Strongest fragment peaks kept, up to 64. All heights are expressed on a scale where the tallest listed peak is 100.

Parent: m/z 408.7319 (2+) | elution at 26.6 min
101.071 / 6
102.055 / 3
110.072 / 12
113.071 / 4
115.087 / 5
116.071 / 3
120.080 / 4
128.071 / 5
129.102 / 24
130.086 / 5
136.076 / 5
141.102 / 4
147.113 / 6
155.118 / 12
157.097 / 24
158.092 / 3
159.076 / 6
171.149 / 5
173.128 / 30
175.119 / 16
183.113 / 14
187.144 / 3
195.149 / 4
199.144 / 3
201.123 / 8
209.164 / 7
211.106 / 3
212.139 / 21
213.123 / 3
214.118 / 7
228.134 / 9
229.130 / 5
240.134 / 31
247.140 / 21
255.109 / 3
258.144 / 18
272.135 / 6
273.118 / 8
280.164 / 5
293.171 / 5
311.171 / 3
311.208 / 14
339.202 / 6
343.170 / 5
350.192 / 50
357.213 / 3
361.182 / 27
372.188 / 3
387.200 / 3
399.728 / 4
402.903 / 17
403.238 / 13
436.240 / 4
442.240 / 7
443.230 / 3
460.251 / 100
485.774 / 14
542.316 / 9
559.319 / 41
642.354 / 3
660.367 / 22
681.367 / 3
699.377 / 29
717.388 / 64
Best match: VTK(fo)GGAGAK (fairly high)
Mods: formylation on K3
Elemental formula: C34H61N11O12
Calculated monoisotopic mass: 815.4501 Da
Precursor error: -1.1 ppm
Cleavages seen: 4 of 8
From protein: Large ribosomal subunit protein eL34 (RpL34b, Q9VHE5)
Position in protein: 142-150
Fragment annotation: 129.102 [y1-H2O] | 130.086 [y1-NH3] | 147.113 [y1] | 173.128 [a2] | 183.113 [b2-H2O] | 201.123 [b2] | 214.118 [internal-K(fo)G] | 258.144 [y3-NH3] | 339.202 [b3-H2O] | 350.192 [y8-H2O++] | 357.213 [b3] | 372.188 [internal-TK(fo)GG] | 399.728 [precursor-H2O++] | 460.251 [y6] | 699.377 [y8-H2O] | 717.388 [y8]

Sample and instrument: Organism(s): Drosophila melanogaster. Digest: trypsin. MS/MS on Q Exactive, fragmentation by HCD.